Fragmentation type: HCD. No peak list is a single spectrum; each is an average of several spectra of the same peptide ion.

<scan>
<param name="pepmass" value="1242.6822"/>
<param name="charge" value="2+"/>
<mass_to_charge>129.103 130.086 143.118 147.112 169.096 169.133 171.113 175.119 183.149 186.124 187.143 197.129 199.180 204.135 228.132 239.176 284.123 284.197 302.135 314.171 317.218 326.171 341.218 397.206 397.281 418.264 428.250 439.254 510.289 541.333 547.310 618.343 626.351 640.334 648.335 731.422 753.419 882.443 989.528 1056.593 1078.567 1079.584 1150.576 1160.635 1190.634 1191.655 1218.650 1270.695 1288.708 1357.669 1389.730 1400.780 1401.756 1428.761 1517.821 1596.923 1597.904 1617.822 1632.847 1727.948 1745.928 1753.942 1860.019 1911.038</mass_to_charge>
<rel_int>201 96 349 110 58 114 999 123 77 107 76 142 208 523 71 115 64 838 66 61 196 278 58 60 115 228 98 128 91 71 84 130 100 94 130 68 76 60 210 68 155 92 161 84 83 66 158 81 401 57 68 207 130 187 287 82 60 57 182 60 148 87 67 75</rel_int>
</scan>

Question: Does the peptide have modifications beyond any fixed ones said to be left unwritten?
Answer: Yes. Mods: a sodium ion in place of a proton on E17.

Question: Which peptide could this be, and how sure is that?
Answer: AVLLGGDILDTQPLPVELAETLGK with a sodium ion in place of a proton (+21.982 Da) (unlocalised) - 99%

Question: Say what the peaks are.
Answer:
y1-H2O+	129.103
y1-NH3+	130.086
a2+	143.118
y1+	147.112
internal PV-CO	169.133
b2+	171.113
y2-H2O+	186.124
internal PV	197.129
y2+	204.135
internal LGG	228.132
internal AET-H2O	284.123
b3+	284.197
internal AET	302.135
internal LAE	314.171
y3+	317.218
internal LLGG	341.218
b4+	397.281
y4+	418.264
y5+	547.310
y6+	618.343
b7+	626.351
y7+	731.422
y8+	882.443
y10+	1078.567
y10+ M+1	1079.584
y11+	1191.655
y12-H2O+	1270.695
y12+	1288.708
y14+	1517.821
y15+	1632.847
y16+	1745.928
b17+	1753.942

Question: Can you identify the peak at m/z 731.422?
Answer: Peak at m/z 731.422, assigned y7+: the last 7 residues (LAETLGK), charge 1+.

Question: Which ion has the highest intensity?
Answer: At m/z 171.113: b2+, corresponding to the first 2 residues (AV), charge 1+.

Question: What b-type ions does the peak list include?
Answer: b2, b3, b4, b7 and b17.

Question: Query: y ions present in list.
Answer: y1, y2, y3, y4, y5, y6, y7, y8, y10, y11, y12, y14, y15 and y16.